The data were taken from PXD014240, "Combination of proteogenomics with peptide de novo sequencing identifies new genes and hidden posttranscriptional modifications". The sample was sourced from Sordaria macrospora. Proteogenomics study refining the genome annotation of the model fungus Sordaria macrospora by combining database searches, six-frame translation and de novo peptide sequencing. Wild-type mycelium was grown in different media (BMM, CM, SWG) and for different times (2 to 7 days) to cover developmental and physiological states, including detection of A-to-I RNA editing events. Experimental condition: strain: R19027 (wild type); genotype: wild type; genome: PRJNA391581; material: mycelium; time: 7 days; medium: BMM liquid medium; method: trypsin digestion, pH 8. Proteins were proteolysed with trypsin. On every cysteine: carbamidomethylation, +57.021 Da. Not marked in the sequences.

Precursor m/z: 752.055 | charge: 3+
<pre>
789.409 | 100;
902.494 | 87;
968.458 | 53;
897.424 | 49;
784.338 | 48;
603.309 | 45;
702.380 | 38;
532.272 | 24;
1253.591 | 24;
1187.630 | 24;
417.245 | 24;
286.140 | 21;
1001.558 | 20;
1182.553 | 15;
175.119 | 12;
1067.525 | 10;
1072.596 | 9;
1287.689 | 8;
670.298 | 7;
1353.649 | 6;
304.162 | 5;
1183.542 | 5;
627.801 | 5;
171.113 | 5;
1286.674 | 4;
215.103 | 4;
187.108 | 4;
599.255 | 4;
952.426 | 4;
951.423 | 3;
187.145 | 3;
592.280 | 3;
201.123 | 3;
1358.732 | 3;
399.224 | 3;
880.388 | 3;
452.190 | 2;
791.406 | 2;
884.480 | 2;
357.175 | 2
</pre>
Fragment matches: y1 +R 175.12 | y2 +E 304.16 | y3 +L 417.25 | y4 +D 532.27 | y5 +A 603.31 | y6 +V 702.38 | y7 +S 789.41 | y8 +L 902.49 | y9 +V 1001.56 | y10 +A 1072.60 | y11 +D 1187.63 | b4 452.19 | b5 +F 599.26 | b6 +A 670.30 | b7 +N 784.34 | b8 +I 897.42 | b9 +A 968.46 | b10 +V 1067.53 | b11 +D 1182.55 | b12 +A 1253.59 | y8-H2O 884.48 | b8-NH3 880.39 | b9-NH3 951.42 | internal AV 171.11 | internal SV 187.11 | internal LS 201.12 | internal VD 215.10 | internal AVD 286.14 | internal AVDA 357.18 | internal IAVD 399.22 | b9-NH3 isotope 952.43
Rank 1: AHDQFANIAVDAVLSVADLER, probability 0.99
Mods: none; Molecular formula: C98H156N28O33; Intensity explained: 94%; Bond coverage: 17 of 20; Organism: Sordaria macrospora; Observed mass: 2253.143 Da; Residues the ladder does not order: A1-Q4